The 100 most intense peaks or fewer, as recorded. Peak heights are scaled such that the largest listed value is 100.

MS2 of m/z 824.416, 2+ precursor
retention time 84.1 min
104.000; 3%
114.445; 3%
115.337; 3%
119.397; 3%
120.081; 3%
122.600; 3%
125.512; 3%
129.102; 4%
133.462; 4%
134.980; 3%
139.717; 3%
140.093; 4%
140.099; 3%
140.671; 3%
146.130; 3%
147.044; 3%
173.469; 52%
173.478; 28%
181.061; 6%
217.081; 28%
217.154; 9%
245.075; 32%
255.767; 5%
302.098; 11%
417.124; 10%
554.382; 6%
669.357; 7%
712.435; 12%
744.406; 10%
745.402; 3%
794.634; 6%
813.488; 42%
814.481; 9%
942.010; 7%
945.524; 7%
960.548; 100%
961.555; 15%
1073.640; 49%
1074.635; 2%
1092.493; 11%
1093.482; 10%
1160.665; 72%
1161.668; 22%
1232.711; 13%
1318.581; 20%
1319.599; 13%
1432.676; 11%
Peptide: DEGDASLFTRPEIVV - high
PTMs: none
Formula: C72H114N18O26
Share of listed intensity explained: 64%
Cleavages seen: 11 of 14
Source protein: Transforming growth factor beta receptor type 3 (TGFBR3, Q03167)
Organism: Homo sapiens
Residues the ladder does not order: D1-E2, P11-E12
Assignments: imm. F (120.081), a2 (217.081), y2 (217.154), b2 (245.075), b3 (302.098), b4 (417.124), y6 (712.435), y7 (813.488), y8 (960.548), y8 iso1 (961.555), y9 (1073.640), y9 iso1 (1074.635), b10 (1092.493), y10 (1160.665), y10 iso1 (1161.668), b12 (1318.581)

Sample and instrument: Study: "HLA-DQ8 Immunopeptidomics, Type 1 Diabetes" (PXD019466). The sample was sourced from Homo sapiens. Recorded for this sample: material: B lymphoblastoid cells (EBV-transformed), HLA-DQ8 immunopurified peptides; extract: anti-HLA-DQ immunoaffinity, acid elution. These are peptides measured without any protease digest. The peptides were measured on Orbitrap Fusion.